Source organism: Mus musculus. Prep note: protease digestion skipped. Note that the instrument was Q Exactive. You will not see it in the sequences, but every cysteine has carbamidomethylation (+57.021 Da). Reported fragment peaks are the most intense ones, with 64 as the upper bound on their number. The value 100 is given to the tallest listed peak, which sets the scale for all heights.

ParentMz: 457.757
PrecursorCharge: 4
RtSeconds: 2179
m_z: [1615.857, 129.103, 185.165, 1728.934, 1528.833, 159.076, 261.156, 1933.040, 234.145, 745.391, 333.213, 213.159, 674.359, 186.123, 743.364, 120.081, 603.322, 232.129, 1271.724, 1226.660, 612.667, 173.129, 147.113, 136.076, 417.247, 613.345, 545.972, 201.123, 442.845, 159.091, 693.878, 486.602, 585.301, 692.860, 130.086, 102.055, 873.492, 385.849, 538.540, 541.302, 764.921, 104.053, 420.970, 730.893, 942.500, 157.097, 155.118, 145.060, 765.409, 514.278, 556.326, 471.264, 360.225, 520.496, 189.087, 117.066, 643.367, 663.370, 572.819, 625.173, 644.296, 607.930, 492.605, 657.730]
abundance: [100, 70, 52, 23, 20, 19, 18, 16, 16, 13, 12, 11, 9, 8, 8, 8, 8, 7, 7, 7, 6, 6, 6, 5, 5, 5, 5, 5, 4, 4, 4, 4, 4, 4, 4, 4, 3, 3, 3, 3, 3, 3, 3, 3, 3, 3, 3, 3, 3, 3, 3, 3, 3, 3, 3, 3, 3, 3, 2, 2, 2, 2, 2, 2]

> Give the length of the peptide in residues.
19 residues.

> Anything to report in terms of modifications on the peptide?
None.

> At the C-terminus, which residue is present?
G, glycine.

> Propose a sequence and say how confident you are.
VLSAADKGNVKAAWGKVGG
Confidence in the match: 99%

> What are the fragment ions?
y3 at 232.129, y4 at 360.225, y5 at 417.247, y6 at 603.322, y7 at 674.359, y8 at 745.391, y9 at 873.492, y13 at 1271.724, y14^2 at 693.878, y15^3 at 486.602, y16 at 1528.833, y16^2 at 764.921, y17 at 1615.857, y18 at 1728.934, b2 at 213.159, b13^2 at 613.345, b14^3 at 471.264, a2 at 185.165, int(VG-CO) at 129.103, int(VG) at 157.097, int(SA) at 159.076, int(LS-CO) at 173.129, int(KG) at 186.123, int(LS) at 201.123, Imm-W at 159.091

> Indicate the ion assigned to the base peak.
m/z 1615.857 represents y17, namely the last 17 residues (SAADKGNVKAAWGKVGG), charge 1+.

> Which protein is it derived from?
Hemoglobin subunit alpha (HBA, P01966, Bos taurus), residues 2 to 20.

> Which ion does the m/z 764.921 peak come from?
m/z 764.921 is y16^2: the last 16 residues (AADKGNVKAAWGKVGG), charge 2+.

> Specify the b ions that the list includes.
b2, b13 and b14.